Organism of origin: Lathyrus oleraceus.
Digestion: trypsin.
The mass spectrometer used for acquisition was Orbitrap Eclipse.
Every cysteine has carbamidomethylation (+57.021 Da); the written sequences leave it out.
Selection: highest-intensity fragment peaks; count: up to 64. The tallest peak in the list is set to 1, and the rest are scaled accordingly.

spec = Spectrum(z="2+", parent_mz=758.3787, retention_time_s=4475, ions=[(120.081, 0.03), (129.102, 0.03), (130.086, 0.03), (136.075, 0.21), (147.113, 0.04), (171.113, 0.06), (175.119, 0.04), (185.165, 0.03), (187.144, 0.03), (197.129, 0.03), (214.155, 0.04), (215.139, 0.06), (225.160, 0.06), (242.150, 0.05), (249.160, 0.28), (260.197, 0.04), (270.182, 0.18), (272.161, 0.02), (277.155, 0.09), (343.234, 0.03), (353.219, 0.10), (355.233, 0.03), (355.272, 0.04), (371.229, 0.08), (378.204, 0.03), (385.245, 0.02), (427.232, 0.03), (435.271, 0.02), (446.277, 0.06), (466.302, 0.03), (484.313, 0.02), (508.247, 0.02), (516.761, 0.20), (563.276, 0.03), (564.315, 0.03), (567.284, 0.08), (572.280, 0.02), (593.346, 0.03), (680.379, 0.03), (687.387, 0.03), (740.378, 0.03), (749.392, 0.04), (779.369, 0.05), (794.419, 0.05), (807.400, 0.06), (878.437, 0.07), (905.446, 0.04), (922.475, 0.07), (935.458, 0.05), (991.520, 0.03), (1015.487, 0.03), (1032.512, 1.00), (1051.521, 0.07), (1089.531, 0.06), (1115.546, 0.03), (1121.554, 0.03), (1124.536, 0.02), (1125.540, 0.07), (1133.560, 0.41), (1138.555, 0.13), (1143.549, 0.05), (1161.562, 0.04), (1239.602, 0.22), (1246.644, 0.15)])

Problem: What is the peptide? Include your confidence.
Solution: YLTSEQNSFWLK
Certainty: very high

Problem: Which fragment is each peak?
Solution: 120.081 -> immonium F; 129.102 -> y1-18; 130.086 -> y1-17; 136.075 -> immonium Y; 147.113 -> y1; 249.160 -> a2; 260.197 -> y2; 277.155 -> b2; 378.204 -> b3; 446.277 -> y3; 593.346 -> y4; 680.379 -> y5; 794.419 -> y6; 905.446 -> y7-17; 922.475 -> y7; 1051.521 -> y8; 1138.555 -> y9; 1239.602 -> y10

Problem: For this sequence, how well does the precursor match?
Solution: A theoretical m/z of 758.3775 puts the error at +1.5 ppm.

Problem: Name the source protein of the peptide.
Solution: Protein Ycf2 (ycf2, D5MAH4, Pisum sativum), residues 932 to 943; the same sequence is also encoded elsewhere (other genes: 2).

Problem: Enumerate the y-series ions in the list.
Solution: y1, y2, y3, y4, y5, y6, y7, y8, y9 and y10.